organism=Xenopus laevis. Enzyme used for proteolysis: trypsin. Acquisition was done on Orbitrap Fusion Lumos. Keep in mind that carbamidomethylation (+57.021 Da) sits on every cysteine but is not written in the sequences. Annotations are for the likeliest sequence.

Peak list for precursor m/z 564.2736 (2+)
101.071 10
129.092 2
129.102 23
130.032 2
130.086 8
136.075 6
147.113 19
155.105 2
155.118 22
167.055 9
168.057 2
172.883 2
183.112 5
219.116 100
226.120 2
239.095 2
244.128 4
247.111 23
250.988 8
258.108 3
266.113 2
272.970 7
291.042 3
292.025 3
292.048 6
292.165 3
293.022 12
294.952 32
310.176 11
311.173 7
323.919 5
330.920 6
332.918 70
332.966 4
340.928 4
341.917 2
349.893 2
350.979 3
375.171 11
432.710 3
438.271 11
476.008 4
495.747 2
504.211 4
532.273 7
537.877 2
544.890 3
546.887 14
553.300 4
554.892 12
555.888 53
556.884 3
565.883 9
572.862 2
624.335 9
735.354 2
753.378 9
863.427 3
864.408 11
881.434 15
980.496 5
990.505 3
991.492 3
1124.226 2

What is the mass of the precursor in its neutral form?
The expression (m/z − 1.00728) × 2 evaluates to 1126.533 Da.

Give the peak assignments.
147.113 = y1 +K | 310.176 = y2 +Y | 438.271 = y3 +K | 553.300 = y4 +D | 624.335 = y5 +A | 753.378 = y6 +E | 881.434 = y7 +Q | 980.496 = y8 +V | 247.111 = b2 +M[Oxidation]V | 375.171 = b3 +Q | 504.211 = b4 +E | 129.102 = y1-H2O | 130.086 = y1-NH3 | 292.165 = y2-H2O | 863.427 = y7-H2O | 864.408 = y7-NH3 | 432.710 = y7-NH3^2 | 183.112 = b2-CH4SO | 311.173 = b3-CH4SO | 219.116 = a2 | 532.273 = parent-CH4SO^2 | 101.071 = Imm-Q | 136.075 = Imm-Y

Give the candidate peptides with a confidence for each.
M[Oxidation]VQEADKYK
Confidence: confident, 99%